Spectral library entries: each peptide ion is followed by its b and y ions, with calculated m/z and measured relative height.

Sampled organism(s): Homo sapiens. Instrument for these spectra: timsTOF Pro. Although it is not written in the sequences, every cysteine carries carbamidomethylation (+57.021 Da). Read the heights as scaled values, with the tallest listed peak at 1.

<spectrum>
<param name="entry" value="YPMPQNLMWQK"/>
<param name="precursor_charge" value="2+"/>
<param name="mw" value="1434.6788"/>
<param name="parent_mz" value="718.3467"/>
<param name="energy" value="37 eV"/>
<mzs>261.123 392.164 461.251 489.217 592.291 705.375 819.418 947.477 975.443 1044.530 1161.522 1289.581</mzs>
<intensities>0.658 0.874 1.000 0.910 0.487 0.234 0.640 0.847 0.441 0.919 0.604 0.504</intensities>
<assignment>"b2" "b3" "y3" "b4" "y4" "y5" "y6" "y7" "b8" "y8" "b9" "b10"</assignment>
</spectrum>

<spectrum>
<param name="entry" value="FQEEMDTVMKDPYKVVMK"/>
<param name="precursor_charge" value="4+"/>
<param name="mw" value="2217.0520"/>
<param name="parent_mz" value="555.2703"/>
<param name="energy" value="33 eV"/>
<mzs>377.222 405.177 432.754 476.290 554.315 604.385 619.835 665.260 767.448 842.927 864.501 979.528 1035.999 1107.623 1238.664</mzs>
<intensities>0.084 0.832 1.000 0.355 0.093 0.467 0.841 0.448 0.542 0.215 0.589 0.421 0.084 0.112 0.084</intensities>
<assignment>"y3" "b3" "y7^2" "y4" "y9^2" "y5" "y10^2" "b5" "y6" "y14^2" "y7" "y8" "y17^2" "y9" "y10"</assignment>
</spectrum>

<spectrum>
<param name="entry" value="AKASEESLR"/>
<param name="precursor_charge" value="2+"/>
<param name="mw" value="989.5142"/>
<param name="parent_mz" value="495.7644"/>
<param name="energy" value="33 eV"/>
<mzs>271.176 288.203 358.208 375.235 487.251 504.278 703.326 816.410</mzs>
<intensities>0.642 1.000 0.593 0.193 0.393 0.524 0.634 0.469</intensities>
<assignment>"b3" "y2" "b4" "y3" "b5" "y4" "b7" "b8"</assignment>
</spectrum>

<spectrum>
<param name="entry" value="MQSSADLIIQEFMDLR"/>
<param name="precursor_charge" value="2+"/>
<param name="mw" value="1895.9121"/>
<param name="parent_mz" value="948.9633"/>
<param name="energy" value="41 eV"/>
<mzs>260.106 403.230 434.170 505.208 534.270 620.234 681.339 733.319 810.381 846.403 938.440 959.487 1051.524 1164.608 1216.588 1277.692 1363.656 1392.719 1609.724</mzs>
<intensities>0.481 0.500 0.295 0.352 0.481 0.181 1.000 0.690 0.129 0.486 0.200 0.438 0.252 0.291 0.248 0.138 0.233 0.324 0.514</intensities>
<assignment>"b2" "y3" "b4" "b5" "y4" "b6" "y5" "b7" "y6" "b8" "y7" "b9" "y8" "y9" "b11" "y10" "b12" "y11" "b14"</assignment>
</spectrum>

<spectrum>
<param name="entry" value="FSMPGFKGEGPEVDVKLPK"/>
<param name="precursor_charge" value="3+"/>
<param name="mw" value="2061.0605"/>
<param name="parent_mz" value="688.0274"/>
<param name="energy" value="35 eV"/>
<mzs>357.250 399.758 698.396 699.440 789.369 798.508 800.441 848.967 852.407 914.487 958.003 958.485 981.450</mzs>
<intensities>1.000 0.824 0.520 0.752 0.816 0.608 0.632 0.680 0.072 0.680 0.800 0.408 0.696</intensities>
<assignment>"y3" "y7^2" "y13^2" "y6" "b15^2" "y7" "y15^2" "y16^2" "b8" "y17^2" "y18^2" "b18^2" "b9"</assignment>
</spectrum>

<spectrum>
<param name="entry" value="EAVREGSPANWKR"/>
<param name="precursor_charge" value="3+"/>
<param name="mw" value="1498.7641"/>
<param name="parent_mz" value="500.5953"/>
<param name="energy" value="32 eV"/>
<mzs>303.214 386.217 489.293 585.299 603.336 642.321 650.349 674.373 729.353 771.426 858.458</mzs>
<intensities>1.000 0.914 0.406 0.297 0.586 0.305 0.570 0.758 0.609 0.477 0.469</intensities>
<assignment>"y2" "y6^2" "y3" "b5" "y4" "b6" "y11^2" "y5" "b7" "y6" "y7"</assignment>
</spectrum>

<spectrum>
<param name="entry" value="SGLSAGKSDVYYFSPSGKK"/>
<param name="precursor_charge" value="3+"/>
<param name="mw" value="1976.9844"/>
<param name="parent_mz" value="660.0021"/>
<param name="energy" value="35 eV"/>
<mzs>416.214 457.243 516.314 603.346 750.414 781.896 803.389 860.931 902.458 913.478 1065.521 1076.541 1228.584</mzs>
<intensities>0.571 0.198 0.333 0.532 0.952 1.000 0.310 0.079 0.389 0.619 0.468 0.587 0.333</intensities>
<assignment>"b5" "y8^2" "y5" "y6" "y7" "y14^2" "b9" "y16^2" "b10" "y8" "b11" "y9" "b12"</assignment>
</spectrum>

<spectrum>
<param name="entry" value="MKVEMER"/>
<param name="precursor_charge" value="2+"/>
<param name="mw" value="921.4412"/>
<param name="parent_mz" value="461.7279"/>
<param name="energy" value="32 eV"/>
<mzs>175.119 359.211 435.202 564.245 663.313 791.408</mzs>
<intensities>0.035 0.255 0.363 1.000 0.571 0.255</intensities>
<assignment>"y1" "b3" "y3" "y4" "y5" "y6"</assignment>
</spectrum>

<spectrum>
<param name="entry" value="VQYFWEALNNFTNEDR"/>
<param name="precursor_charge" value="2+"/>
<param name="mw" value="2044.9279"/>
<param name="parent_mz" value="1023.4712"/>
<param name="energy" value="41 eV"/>
<mzs>228.134 290.146 391.198 533.231 538.266 634.279 724.345 781.348 853.388 895.390 924.425 1009.433 1037.509 1122.517 1151.552 1193.555 1322.597 1508.676</mzs>
<intensities>0.613 0.647 0.756 1.000 0.866 0.664 0.311 0.286 0.613 0.462 0.765 0.462 0.370 0.496 0.412 0.428 0.613 0.160</intensities>
<assignment>"b2" "y2" "b3" "y4" "b4" "y5" "b5" "y6" "b6" "y7" "b7" "y8" "b8" "y9" "b9" "y10" "y11" "y12"</assignment>
</spectrum>